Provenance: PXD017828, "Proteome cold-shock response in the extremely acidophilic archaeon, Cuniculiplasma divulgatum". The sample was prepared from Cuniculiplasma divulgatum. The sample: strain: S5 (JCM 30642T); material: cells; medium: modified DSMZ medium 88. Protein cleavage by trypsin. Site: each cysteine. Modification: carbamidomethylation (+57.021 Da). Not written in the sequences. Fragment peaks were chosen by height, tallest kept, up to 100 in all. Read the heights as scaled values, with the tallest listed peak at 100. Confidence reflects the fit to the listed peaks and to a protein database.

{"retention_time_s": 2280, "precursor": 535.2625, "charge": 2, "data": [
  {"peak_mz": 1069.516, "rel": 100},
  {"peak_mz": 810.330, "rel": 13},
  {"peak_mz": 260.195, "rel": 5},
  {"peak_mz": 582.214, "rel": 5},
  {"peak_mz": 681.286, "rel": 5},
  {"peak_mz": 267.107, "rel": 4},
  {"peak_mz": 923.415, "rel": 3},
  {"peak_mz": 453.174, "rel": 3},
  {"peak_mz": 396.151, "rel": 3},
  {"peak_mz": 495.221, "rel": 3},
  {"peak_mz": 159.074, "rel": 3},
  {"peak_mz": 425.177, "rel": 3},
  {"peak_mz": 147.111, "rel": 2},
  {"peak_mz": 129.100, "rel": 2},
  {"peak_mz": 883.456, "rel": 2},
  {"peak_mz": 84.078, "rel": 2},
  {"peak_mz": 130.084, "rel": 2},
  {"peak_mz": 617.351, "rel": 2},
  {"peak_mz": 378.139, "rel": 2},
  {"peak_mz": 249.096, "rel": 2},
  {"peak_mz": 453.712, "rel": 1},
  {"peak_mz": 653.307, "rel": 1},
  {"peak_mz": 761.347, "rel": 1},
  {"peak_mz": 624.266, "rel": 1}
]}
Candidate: GEEHEVEIK
Confidence: 99%
Mods: none
Formula: C45H72N12O18
Calculated mass: 1068.5088 Da
Precursor mass error: +1.6 ppm
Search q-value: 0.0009
Protein match: peptidylprolyl isomerase (CPM_1476, A0A1N5VTK7)
Species: Cuniculiplasma divulgatum
Assignments: 130.084 = y1-NH3, 147.111 = y1, 159.074 = a2, 260.195 = y2, 378.139 = int EEH-H2O, 396.151 = int EEH, 425.177 = a4, 453.174 = b4, 495.221 = int EHEV, 582.214 = b5, 617.351 = y5, 681.286 = b6, 810.330 = b7, 883.456 = y7, 923.415 = b8, 1069.516 = parent